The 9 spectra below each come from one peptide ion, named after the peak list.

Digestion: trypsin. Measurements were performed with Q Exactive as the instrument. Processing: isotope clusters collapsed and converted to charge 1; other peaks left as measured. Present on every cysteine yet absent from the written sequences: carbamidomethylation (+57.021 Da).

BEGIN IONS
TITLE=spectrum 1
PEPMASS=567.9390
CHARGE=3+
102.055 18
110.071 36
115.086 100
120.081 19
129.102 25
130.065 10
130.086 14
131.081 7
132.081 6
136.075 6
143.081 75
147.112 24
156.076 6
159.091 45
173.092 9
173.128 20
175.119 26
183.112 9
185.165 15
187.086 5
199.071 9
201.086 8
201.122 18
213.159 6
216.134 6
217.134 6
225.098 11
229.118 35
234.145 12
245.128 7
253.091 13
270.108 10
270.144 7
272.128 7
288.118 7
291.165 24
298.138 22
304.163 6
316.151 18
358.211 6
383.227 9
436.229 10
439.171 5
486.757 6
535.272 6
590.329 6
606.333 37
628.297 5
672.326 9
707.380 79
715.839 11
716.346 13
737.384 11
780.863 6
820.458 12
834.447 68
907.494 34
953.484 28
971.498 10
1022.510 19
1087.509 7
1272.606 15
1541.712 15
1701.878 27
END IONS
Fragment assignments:
102.06	immonium E
110.07	immonium H
115.09	a2
120.08	immonium F
129.10	y1-H2O
130.09	y1-NH3
143.08	b2
147.11	y1
159.09	immonium W
173.09	internal AE-CO
201.09	internal AE
216.13	y2-H2O
217.13	internal PF-CO
225.10	internal DH-CO
234.15	y2
245.13	internal PF
253.09	internal DH
270.11	internal AES-H2O
272.13	b3
288.12	internal AES
291.17	y3
358.21	internal PFL
439.17	internal WDH
590.33	y5
628.30	y10-NH3²⁺
672.33	y11²⁺
715.84	y12²⁺
716.35	y12²⁺ isotope
737.38	y6
834.45	y7
953.48	y8-H2O
971.50	y8
1272.61	y10
1541.71	y13-H2O
Rank 1: AAESAWDHPFLWGSK (high, 99%)
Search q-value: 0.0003
Neutral mass: 1700.795 Da

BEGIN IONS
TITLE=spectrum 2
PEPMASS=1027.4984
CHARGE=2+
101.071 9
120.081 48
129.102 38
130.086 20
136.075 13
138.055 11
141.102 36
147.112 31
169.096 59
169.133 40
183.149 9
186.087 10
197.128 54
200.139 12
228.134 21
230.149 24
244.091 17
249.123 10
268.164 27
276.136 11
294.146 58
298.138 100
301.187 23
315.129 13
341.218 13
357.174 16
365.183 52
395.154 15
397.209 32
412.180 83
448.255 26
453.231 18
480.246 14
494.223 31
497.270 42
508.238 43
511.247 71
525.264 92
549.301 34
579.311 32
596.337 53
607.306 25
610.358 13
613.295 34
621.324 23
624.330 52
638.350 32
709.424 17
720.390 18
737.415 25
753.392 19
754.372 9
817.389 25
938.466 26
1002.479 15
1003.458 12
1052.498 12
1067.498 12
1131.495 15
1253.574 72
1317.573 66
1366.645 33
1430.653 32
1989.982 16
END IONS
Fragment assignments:
101.07	immonium Q
120.08	immonium F
129.10	y1-H2O
130.09	y1-NH3
147.11	y1
169.13	a2
197.13	b2
230.15	y2-CH4SO
268.16	b3
276.14	y2-H2O
294.15	y2
298.14	internal PAE
301.19	y3-CH4SO
315.13	internal AEN
341.22	internal NLL
357.17	internal ENL
365.18	y3
397.21	b4
412.18	internal PAEN
448.26	y4-CH4SO
494.22	b5-NH3
511.25	b5
525.26	internal PAENL
549.30	y5-CH4SO
596.34	a6
607.31	b6-NH3
613.30	y5
624.33	b6
638.35	internal PAENLL
709.42	a7
720.39	b7-NH3
737.42	b7
753.39	y7-CH4SO
817.39	y7
938.47	y9-CH4SO
1002.48	y9
1131.50	y10
1253.57	y12-CH4SO
1317.57	y12
1430.65	y13
Rank 1: VPAENLLGEEGQGFTFAM[Oxidation]K (high, 99%)
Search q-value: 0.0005
Neutral mass: 2052.982 Da

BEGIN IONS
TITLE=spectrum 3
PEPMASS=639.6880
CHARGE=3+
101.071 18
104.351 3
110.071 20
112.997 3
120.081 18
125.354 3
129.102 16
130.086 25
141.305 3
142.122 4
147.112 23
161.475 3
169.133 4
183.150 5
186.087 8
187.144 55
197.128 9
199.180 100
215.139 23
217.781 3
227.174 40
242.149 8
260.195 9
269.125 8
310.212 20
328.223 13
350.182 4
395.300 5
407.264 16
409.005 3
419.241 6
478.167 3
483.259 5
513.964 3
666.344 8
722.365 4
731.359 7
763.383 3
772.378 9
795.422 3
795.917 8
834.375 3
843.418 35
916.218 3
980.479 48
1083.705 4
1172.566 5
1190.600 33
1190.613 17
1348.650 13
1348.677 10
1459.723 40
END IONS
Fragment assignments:
101.07	immonium Q
110.07	immonium H
120.08	immonium F
129.10	y1-H2O
130.09	y1-NH3
147.11	y1
186.09	internal QG
187.14	internal LT-CO
197.13	internal LT-H2O
199.18	a2
215.14	internal LT
227.17	b2
242.15	internal LQ
260.20	y2
310.21	b3-H2O
328.22	b3
407.26	y3
419.24	internal PLHA
772.38	y6
795.42	y14²⁺
843.42	y7
980.48	y8
1190.61	y10
1348.68	y12
1459.72	y13-NH3
Rank 1: ILTLQGTPLHAYSDFLK (high, 99%)
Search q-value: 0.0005
Neutral mass: 1916.042 Da

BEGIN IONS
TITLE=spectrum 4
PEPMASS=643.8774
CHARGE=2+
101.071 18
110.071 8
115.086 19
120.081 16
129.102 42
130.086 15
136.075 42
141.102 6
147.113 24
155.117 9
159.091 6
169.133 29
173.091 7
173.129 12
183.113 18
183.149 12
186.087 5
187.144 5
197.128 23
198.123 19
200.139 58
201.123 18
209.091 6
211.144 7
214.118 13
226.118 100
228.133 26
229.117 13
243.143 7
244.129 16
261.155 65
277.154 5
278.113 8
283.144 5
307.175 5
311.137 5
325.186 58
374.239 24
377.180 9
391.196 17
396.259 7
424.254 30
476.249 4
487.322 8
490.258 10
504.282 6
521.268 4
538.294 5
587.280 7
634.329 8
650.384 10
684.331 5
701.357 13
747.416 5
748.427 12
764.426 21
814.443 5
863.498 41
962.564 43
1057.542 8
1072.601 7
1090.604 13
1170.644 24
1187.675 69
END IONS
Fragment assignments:
101.07	immonium Q
129.10	y1-H2O
130.09	y1-NH3
136.08	immonium Y
147.11	y1
169.13	a2
197.13	b2
198.12	internal PQ-CO
200.14	internal QV-CO
214.12	internal VN
226.12	internal PQ
228.13	internal QV
243.14	y2-H2O
244.13	y2-NH3
261.16	y2
277.15	internal YL
278.11	internal NY
307.18	b3-H2O
325.19	b3
374.24	y3
377.18	internal VNY
391.20	internal NYL
396.26	a4
424.25	b4
476.25	internal VVNY
487.32	y4
504.28	internal NYLI
538.29	internal PQVVN
650.38	y5
701.36	internal PQVVNY
764.43	y6
863.50	y7
962.56	y8
1170.64	y10-NH3
1187.68	y10
Rank 1: VPQVVNYLINK (high, 99%)
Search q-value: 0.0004
Neutral mass: 1285.740 Da

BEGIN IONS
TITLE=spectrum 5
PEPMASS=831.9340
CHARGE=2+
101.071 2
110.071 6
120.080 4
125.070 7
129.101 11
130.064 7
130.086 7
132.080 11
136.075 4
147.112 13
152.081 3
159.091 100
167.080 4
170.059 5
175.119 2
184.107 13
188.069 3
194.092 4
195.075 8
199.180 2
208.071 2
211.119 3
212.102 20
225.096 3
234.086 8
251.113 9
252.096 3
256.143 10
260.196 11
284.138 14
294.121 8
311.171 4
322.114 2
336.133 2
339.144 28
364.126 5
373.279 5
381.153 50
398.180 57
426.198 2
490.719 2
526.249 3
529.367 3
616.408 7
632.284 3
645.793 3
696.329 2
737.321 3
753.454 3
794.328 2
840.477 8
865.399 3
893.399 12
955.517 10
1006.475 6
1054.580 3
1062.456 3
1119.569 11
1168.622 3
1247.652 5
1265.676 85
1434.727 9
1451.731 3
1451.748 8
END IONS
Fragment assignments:
110.07	immonium H
129.10	y1-H2O
130.09	y1-NH3
147.11	y1
159.09	immonium W
184.11	a2
194.09	b2-H2O
195.08	b2-NH3
212.10	b2
225.10	internal SH
256.14	internal PW-CO
260.20	y2
284.14	internal PW
311.17	internal PNV
373.28	y3
381.15	b3-NH3
398.18	b3
426.20	internal PNVD
529.37	y5
645.79	b12²⁺
753.45	y7
955.52	y9
1054.58	y10
1168.62	y11
1265.68	y12
1434.73	y13-NH3
1451.75	y13
Rank 1: NPWPNVDSHSGVLLK (high, 99%)
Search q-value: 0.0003
Neutral mass: 1661.853 Da

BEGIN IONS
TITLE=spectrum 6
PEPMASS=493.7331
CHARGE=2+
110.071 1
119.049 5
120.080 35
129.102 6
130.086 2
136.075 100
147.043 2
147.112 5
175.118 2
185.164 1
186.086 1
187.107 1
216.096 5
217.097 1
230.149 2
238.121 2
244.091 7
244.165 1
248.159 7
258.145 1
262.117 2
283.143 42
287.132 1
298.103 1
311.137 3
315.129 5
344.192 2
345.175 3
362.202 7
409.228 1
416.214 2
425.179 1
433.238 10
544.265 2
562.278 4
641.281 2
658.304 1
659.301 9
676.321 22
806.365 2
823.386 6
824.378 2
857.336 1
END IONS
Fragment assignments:
120.08	immonium F
129.10	y1-H2O
130.09	y1-NH3
136.08	immonium Y
147.11	y1
186.09	internal AN
216.10	internal NT
230.15	y2-H2O
244.09	internal NE
248.16	y2
262.12	internal FN
283.14	a2
287.13	internal ANT
311.14	b2
315.13	internal NEA
344.19	y3-H2O
345.18	y3-NH3
362.20	y3
416.21	y4-NH3
425.18	b3
433.24	y4
544.27	y5-H2O
562.28	y5
658.30	y6-H2O
659.30	y6-NH3
676.32	y6
806.37	y7-NH3
823.39	y7
Rank 1: YFNEANTK (high, 99%)
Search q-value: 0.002
Neutral mass: 985.452 Da

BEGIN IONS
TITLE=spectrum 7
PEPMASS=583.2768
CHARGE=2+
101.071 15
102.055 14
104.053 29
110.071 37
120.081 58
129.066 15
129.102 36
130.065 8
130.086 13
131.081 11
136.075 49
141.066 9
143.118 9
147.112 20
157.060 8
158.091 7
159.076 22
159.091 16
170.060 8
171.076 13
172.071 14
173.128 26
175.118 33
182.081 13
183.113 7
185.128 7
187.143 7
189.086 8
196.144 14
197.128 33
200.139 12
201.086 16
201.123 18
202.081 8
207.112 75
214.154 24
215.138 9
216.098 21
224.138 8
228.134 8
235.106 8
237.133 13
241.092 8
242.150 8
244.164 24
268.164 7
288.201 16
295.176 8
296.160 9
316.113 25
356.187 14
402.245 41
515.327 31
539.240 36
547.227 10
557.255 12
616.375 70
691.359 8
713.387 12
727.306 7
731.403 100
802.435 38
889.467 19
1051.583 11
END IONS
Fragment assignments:
101.07	immonium Q
104.05	immonium M
120.08	immonium F
129.10	y1-H2O
130.09	y1-NH3
147.11	y1
159.09	immonium W
216.10	b2
244.16	y2
691.36	y5
Rank 1: TNMQFNWPK (fairly high, 90%)
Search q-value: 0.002
Neutral mass: 1164.539 Da

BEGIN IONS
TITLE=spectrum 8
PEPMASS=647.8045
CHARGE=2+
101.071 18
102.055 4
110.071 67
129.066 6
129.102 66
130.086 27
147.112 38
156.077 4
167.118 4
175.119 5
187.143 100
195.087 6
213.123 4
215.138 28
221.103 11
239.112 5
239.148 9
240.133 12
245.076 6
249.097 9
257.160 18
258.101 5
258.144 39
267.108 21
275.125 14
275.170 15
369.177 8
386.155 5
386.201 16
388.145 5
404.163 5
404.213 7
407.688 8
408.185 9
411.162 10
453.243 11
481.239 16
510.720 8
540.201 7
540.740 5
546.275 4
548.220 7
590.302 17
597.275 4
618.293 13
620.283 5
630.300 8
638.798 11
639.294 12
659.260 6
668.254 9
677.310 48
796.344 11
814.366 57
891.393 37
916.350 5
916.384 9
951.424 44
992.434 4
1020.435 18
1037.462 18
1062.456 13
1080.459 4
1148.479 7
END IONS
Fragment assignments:
101.07	immonium Q
102.06	immonium E
110.07	immonium H
129.10	y1-H2O
130.09	y1-NH3
147.11	y1
187.14	a2
195.09	internal HG
215.14	b2
239.11	internal EH-CO
245.08	internal DE
249.10	internal EH-H2O
257.16	y2-H2O
258.14	y2-NH3
267.11	internal EH
275.13	internal HH
275.17	y2
386.16	internal EHH-H2O
386.20	y3-H2O
404.16	internal EHH
404.21	y3
407.69	y7²⁺
411.16	internal HGTD
453.24	a4
481.24	b4
510.72	b9²⁺
540.74	y9²⁺
590.30	a5
597.28	y10²⁺
618.29	b5
620.28	y5
638.80	prec-H2O²⁺
639.29	prec-NH3²⁺
677.31	y6
814.37	y7
891.39	b8
951.42	y8
992.43	a9
1020.44	b9
1062.46	y9-H2O
1080.46	y9
1148.48	b10
Rank 1: TLEHHGTDEQK (high, 99%)
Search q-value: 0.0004
Neutral mass: 1293.594 Da

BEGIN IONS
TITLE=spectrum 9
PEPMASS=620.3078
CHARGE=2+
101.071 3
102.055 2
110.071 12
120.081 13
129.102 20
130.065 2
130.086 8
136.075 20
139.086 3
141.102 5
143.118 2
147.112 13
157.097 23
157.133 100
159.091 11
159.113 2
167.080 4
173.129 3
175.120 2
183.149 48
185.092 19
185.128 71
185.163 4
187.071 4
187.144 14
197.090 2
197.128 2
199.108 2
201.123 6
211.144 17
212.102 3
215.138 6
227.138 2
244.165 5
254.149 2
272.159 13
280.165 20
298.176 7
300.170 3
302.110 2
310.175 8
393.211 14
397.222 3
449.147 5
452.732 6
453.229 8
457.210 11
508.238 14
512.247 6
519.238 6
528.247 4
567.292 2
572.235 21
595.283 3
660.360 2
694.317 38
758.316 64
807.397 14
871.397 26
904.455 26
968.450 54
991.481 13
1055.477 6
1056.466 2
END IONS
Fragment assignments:
129.10	y1-H2O
130.09	y1-NH3
136.08	immonium Y
147.11	y1
157.10	internal SP-CO
157.13	a2
159.09	immonium W
167.08	internal SP-H2O
173.13	internal LS-CO
183.15	internal PL-CO
185.09	internal SP
185.13	b2
201.12	internal LS
211.14	internal PL
244.17	a3
254.15	b3-H2O
272.16	b3
280.17	internal LSP-H2O
298.18	internal LSP
300.17	internal LW
310.18	y2
393.21	y3-CH4SO
397.22	internal PLW
449.15	internal WDM[Oxidation]
457.21	y3
508.24	y4-CH4SO
512.25	internal PLWD
519.24	y8-H2O²⁺
528.25	y8²⁺
572.24	y4
694.32	y5-CH4SO
758.32	y5
807.40	y6-CH4SO
871.40	y6
904.46	y7-CH4SO
968.45	y7
991.48	y8-CH4SO
1055.48	y8
Rank 1: ALSPLWDM[Oxidation]YK (high, 99%)
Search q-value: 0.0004
Neutral mass: 1238.601 Da